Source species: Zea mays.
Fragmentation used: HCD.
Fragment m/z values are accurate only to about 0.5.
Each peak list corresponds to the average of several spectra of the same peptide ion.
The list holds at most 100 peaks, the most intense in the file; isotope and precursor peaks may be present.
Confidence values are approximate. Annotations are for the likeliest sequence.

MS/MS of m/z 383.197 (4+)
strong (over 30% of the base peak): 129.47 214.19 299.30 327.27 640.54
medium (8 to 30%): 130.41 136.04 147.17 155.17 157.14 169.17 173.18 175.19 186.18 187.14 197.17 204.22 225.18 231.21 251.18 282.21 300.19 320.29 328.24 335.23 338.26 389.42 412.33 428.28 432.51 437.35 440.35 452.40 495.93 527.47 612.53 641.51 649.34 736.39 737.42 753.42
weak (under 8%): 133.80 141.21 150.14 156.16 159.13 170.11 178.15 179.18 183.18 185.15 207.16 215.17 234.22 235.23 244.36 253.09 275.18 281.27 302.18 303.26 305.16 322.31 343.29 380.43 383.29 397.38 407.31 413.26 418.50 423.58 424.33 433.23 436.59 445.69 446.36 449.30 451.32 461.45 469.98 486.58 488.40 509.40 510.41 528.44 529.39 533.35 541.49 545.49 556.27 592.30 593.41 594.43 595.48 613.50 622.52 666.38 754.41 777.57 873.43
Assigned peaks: 299.30 = a3, 327.27 = b3, 214.19 = b2, 640.54 = b6, 204.22 = y2, 612.53 = a6, 736.39 = y7-17, 186.18 = a2 or y2-18, 147.17 = y1, 527.47 = b5, 753.42 = y7, 225.18 = y4^2, 412.33 = a4, 389.42 = b7^2, 440.35 = b4, 197.17 = b2-17, 335.23 = y3, 641.51 = b6 iso1, 452.40 = b9-18^2, 649.34 = y6-17, 737.42 = y7-17 iso1, 622.52 = b6-18, 509.40 = b5-18, 666.38 = y6, 528.44 = b5 iso1, 449.30 = y4, 754.41 = y7 iso1, 777.57 = b7, 592.30 = y5-17
Candidate: RGILSLHSGC(cam)NMGK [99%]
Molecular formula: C62H108N22O19S2
Bond coverage: 11 of 13
Organism: Zea mays
Order taken from the database: R1-G2, G9-C10